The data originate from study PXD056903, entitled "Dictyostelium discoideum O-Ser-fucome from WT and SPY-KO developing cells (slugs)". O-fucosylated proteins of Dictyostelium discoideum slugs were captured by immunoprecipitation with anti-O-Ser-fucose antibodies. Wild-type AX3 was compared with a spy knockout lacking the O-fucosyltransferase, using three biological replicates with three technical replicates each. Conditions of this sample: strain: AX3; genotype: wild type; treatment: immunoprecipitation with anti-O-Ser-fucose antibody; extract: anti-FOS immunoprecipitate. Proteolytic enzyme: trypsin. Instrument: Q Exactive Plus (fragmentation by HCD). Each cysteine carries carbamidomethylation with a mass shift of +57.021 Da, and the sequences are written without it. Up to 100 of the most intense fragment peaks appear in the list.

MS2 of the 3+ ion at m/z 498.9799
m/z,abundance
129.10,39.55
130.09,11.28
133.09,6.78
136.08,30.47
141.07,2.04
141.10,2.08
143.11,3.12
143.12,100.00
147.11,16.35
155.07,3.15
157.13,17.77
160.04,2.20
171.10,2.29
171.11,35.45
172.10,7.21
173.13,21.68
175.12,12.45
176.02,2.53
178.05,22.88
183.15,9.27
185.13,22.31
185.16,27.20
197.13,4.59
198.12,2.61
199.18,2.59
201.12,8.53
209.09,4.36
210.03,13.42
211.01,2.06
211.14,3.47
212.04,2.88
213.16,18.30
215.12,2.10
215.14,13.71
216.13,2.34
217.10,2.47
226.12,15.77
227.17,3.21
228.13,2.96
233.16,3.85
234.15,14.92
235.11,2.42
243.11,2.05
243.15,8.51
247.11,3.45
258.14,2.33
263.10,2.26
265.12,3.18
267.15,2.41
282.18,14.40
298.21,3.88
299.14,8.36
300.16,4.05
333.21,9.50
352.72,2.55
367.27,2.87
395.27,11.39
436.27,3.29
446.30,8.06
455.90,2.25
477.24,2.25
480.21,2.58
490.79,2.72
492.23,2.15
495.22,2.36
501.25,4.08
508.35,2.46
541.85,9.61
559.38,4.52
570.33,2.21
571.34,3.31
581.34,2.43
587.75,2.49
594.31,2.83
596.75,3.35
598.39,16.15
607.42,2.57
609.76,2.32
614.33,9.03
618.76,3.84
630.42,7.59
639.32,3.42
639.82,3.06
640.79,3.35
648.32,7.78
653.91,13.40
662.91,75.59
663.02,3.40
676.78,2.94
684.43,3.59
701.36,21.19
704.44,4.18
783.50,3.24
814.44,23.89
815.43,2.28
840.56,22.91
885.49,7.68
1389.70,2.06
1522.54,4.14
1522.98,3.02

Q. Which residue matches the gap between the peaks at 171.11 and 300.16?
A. For a gap of 129.05, the match is glutamate (E), with residue mass 129.04.

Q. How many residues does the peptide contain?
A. Residues: 14.

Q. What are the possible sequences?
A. GIEINKPIAIIVSK
Probability: 99%
Lower-ranked matches: none close

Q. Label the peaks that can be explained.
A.
147.11: y1 +K
234.15: y2 +S
333.21: y3 +V
446.30: y4 +I
559.38: y5 +I
630.42: y6 +A
840.56: y8 +PI
541.85: y10++ +NK
598.39: y11++ +I
662.91: y12++ +E
171.11: b2 +GI
300.16: b3 +E
129.10: y1-H2O
130.09: y1-NH3
216.13: y2-H2O
215.14: y4-NH3++
653.91: y12-H2O++
143.12: a2
282.18: PIA internal
298.21: IAI internal
395.27: PIAI internal
508.35: PIAII internal
607.42: PIAIIV internal

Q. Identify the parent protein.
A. Dihydrolipoyllysine-residue acetyltransferase component of pyruvate dehydrogenase complex, mitochondrial (pdhC, P36413), residues 149 to 162.

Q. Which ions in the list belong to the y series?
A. y1, y2, y3, y4, y5, y6, y8, y10, y11 and y12.

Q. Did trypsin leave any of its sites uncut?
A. No.

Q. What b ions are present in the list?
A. b2 and b3.